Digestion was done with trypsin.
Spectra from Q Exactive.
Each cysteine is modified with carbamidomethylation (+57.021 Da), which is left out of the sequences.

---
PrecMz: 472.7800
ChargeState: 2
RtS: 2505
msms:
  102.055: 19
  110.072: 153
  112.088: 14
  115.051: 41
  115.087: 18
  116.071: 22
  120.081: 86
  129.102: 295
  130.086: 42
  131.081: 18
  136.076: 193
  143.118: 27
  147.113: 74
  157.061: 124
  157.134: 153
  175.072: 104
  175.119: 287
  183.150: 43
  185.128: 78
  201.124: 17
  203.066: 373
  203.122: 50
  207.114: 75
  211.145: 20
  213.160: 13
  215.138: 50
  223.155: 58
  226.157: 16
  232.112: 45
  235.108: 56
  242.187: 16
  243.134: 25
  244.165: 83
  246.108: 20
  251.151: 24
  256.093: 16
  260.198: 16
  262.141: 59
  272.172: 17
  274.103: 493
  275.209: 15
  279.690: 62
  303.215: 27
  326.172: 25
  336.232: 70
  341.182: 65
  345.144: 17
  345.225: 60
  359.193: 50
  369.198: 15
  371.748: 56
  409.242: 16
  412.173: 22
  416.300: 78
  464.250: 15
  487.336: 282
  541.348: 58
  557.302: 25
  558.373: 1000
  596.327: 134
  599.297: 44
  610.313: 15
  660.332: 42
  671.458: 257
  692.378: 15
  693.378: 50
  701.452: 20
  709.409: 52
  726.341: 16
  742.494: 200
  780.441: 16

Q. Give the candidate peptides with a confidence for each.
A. SDAIAALKR
Probability: 99%

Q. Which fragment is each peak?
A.
- 112.088: Imm-R-NH3
- 157.134: int. AI-CO
- 175.072: a2
- 175.119: y1
- 185.128: int. AI
- 203.066: b2
- 242.187: int. LK
- 246.108: a3
- 256.093: b3-H2O
- 274.103: b3
- 279.690: y5++
- 303.215: y2
- 336.232: y6++
- 371.748: y7++
- 416.300: y3
- 487.336: y4
- 541.348: y5-NH3
- 558.373: y5
- 671.458: y6
- 742.494: y7

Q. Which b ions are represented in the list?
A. b2 and b3.